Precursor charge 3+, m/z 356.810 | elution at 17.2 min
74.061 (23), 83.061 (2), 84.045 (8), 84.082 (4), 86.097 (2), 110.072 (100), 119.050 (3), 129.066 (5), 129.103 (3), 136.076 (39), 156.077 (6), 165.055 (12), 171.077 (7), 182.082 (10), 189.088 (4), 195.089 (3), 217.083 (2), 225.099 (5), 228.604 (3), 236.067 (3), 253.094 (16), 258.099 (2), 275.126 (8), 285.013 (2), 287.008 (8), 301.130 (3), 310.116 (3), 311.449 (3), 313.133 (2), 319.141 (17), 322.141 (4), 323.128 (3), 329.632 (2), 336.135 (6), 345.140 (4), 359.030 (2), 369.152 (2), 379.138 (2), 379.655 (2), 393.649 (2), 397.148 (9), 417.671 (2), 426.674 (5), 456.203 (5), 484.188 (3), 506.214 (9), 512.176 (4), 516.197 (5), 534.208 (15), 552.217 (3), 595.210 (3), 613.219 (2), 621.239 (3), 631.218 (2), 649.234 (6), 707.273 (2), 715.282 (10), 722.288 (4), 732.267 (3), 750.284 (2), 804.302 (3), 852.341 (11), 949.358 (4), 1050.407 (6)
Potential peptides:
1. TDHGSDHHY (high)
Elemental formula: C44H57N15O17
Backbone bonds with an ion: 7 of 8
From protein: RNA-binding protein 7 (RBM7, Q9Y580)
Taxon: Homo sapiens
Precursor neutral mass: 1067.408 Da
Residues the ladder does not order: S5-D6
Fragment assignments: imm H 110.072, imm Y 136.076, a1 74.061, y2 319.141, int DH 253.094, y7 852.341, y6 715.282, y1 182.082, int DHGS 397.148, int HH 275.126, b3-H2O 336.135, y7²⁺ 426.674, y3 456.203, int DH-CO 225.099, a7 722.288, a2 189.088, y8-H2O 949.358, b6-H2O 595.210, y8²⁺ 484.188, y2-H2O 301.130, int HG 195.089, b7-H2O 732.267, y3²⁺ 228.604, y8³⁺ 323.128, int DHG 310.116, b6 613.219, b7 750.284, y5²⁺ 329.632, b2 217.083, y7-H2O²⁺ 417.671

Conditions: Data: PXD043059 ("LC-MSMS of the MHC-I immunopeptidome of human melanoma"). The biological material was derived from Homo sapiens. Recorded for this sample: extract: MHC class I immunoprecipitated peptides. Digestion enzyme: none used. Mass spectrometer used: orbitrap.